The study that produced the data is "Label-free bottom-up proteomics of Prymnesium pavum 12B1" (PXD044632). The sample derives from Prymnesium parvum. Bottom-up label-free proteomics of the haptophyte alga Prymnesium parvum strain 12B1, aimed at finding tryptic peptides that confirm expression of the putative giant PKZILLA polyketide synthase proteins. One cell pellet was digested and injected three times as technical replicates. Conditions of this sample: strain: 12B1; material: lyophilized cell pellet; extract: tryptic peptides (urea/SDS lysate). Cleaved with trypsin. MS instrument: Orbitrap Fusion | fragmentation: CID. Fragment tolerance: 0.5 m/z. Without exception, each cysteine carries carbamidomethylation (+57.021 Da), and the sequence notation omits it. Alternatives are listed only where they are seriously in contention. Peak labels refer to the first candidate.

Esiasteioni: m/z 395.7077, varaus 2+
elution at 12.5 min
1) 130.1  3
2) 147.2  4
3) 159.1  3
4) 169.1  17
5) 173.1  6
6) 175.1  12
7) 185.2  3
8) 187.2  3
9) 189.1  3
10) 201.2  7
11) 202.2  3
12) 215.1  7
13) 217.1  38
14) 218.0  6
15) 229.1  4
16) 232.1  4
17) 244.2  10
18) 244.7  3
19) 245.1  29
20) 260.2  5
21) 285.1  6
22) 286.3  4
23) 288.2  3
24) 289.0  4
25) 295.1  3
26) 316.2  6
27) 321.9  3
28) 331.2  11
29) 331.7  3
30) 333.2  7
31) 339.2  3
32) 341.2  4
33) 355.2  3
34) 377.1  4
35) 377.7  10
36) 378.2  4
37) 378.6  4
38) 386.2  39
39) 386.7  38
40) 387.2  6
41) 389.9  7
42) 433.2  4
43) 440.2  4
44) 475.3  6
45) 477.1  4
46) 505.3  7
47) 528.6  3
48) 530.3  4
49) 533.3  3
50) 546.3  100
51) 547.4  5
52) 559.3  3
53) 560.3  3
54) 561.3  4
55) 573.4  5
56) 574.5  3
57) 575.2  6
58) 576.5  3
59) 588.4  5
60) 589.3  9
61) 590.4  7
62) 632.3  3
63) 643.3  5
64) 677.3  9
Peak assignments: 147.2 (y1) | 475.3 (y5) | 546.3 (y6) | 677.3 (y7) | 245.1 (b2) | 316.2 (b3) | 130.1 (y1-NH3) | 355.2 (b4-H2O) | 217.1 (a2) | 288.2 (a3) | 386.7 (prec-H2O²⁺) | 547.4 (y6 M+1)
Possible peptides:
1. IMAGEAAK [98%]
Theoretical neutral mass: 789.4055 Da
Precursor mass error: -5.8 ppm
Matched intensity: 45%
Backbone bonds with an ion: 4 of 7
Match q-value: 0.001
Organism: Prymnesium parvum
Order not shown by the fragments: G4-A7